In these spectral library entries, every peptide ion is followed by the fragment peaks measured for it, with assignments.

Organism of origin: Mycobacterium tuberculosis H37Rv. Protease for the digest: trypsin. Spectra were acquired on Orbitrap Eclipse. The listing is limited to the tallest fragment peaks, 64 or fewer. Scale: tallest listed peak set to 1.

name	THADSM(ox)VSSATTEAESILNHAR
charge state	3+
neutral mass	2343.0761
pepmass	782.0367
119.049	0.28
120.081	0.16
133.064	1.00
136.076	0.10
149.059	0.17
173.129	0.17
175.119	0.25 y1
181.096	0.10
181.660	0.32
195.087	0.17
222.087	0.10
231.098	0.10 TE internal
239.114	0.56 b2
246.156	0.18 y2
278.096	0.11
310.152	0.14 b3
361.788	0.09
379.013	0.10
379.662	0.13 b7++
383.216	0.19 y3
423.180	0.18 b8++
493.209	0.17 b10-H2O++
497.258	0.44 y4
505.774	0.15 y9++
543.732	0.13 b11-H2O++
552.731	0.10 b11++
585.251	0.24
594.258	0.13 b12-H2O++
594.754	0.16 b12-H2O++ 13C
608.826	0.11
610.342	0.66 y5
632.350	0.31
632.858	0.47
633.340	0.12
649.772	0.09
658.778	0.18 b13-H2O++
659.250	0.20 b6
667.790	0.12 b13++
694.304	0.11 b14-H2O++
723.426	0.33 y6
746.411	0.11
758.319	0.35 b7
760.705	0.16 parent-CH4SO+++
773.399	0.14
776.371	0.20
810.460	0.73 y7
827.338	0.19 b8-H2O
845.339	0.18 b8
914.382	0.14 b9-H2O
932.373	0.13 b9
939.498	0.66 y8
1003.415	0.22 b10
1010.538	0.74 y9
1021.998	0.11
1053.496	0.23 y20++
1118.441	0.09
1139.581	0.46 y10
1216.669	0.10
1224.616	0.10
1240.633	0.37 y11
1264.715	0.11
1341.673	0.22 y12
1363.644	0.14
1501.723	0.09
Reliability: secure

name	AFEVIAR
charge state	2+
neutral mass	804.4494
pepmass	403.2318
112.087	0.02 imm. R-NH3
116.071	0.02
119.049	0.09
120.081	1.00 imm. F
120.091	0.02
129.018	0.02
129.102	0.03
136.076	0.09
157.134	0.02 IA-CO internal
158.092	0.09 y1-NH3
159.077	0.02
164.070	0.03
174.054	0.02
175.104	0.02
175.119	0.36 y1
178.053	0.05
181.661	0.04
182.082	0.04
183.113	0.06
185.129	0.04 IA internal
185.165	0.04 VI-CO internal
186.125	0.02
191.098	0.03
191.118	0.77 a2
191.138	0.02
201.124	0.14
203.184	0.02
210.026	0.09
210.087	0.05
211.108	0.02
212.103	0.26
213.159	0.03 VI internal
219.113	0.13 b2
229.128	0.10 y2-NH3
237.005	0.02
240.098	0.32
246.156	0.14 y2
249.005	0.02
249.123	0.09 FE-CO internal
253.002	0.05
267.017	0.03
272.173	0.02
277.118	0.08 FE internal
279.017	0.11
280.024	0.02
284.162	0.02
291.017	0.06
324.193	0.04
342.212	0.10 y3-NH3
348.157	0.04 b3
357.049	0.03
359.241	0.24 y3
361.234	0.09
376.188	0.03 FEV internal
385.103	0.02
385.234	0.12
420.993	0.04
441.281	0.02 y4-NH3
458.309	0.51 y4
532.321	0.02
569.341	0.16 y5-H2O
570.337	0.06
587.351	0.89 y5
734.419	0.06 y6
Reliability: secure